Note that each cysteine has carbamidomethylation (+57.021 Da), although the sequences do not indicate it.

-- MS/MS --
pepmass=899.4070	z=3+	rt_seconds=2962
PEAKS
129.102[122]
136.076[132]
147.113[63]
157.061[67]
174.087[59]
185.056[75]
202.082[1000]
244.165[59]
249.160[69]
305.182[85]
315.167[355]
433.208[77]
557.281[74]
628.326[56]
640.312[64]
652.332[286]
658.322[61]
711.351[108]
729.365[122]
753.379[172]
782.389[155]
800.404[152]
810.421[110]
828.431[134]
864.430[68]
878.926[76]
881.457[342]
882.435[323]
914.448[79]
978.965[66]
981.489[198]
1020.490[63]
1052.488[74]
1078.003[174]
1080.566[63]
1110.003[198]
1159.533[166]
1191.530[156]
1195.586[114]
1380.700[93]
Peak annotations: 202.082 = b2 | 315.167 = b3 | 652.332 = y6 | 981.489 = y9 | 1110.003 = y21^2+ | 1078.003 = y21-CH4SO^2+ | 753.379 = y7 | 1159.533 = y22-CH4SO^2+ | 1191.530 = y22^2+ | 136.076 = imm. Y | 129.102 = y1-H2O | 1195.586 = y11 | 1380.700 = y13 | 305.182 = y3 | 914.448 = y18^2+ | 878.926 = y17^2+ | 185.056 = b2-NH3 | 1052.488 = y20^2+ | 978.965 = y19^2+ | 1080.566 = y10 | 1020.490 = y20-CH4SO^2+ | 147.113 = y1 | 174.087 = a2
Assignment: SNLYDM(+15.99)EASM(+15.99)AAGKDVVETPSYSAK
Assignment confidence: near certain, 99%
Modified residues: oxidation on M6 and oxidation on M10 | Elemental formula: C113H178N28O44S2 | Theoretical neutral mass: 2695.1993 Da | Bonds covered: 15 of 24 | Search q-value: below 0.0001 | Protein match: Vitellogenin domain-containing protein (apobb.1, A0A8C4GX89) | Residues: 1317-1341 | Measured neutral mass: 2695.199 Da

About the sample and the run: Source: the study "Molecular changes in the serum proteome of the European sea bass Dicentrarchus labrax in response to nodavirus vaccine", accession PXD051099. The sample derives from Dicentrarchus labrax. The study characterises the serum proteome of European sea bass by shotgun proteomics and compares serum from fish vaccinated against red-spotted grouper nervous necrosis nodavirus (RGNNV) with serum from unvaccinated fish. Sample conditions: material: blood serum. Cleaved with trypsin. The instrument was Orbitrap Exploris 480.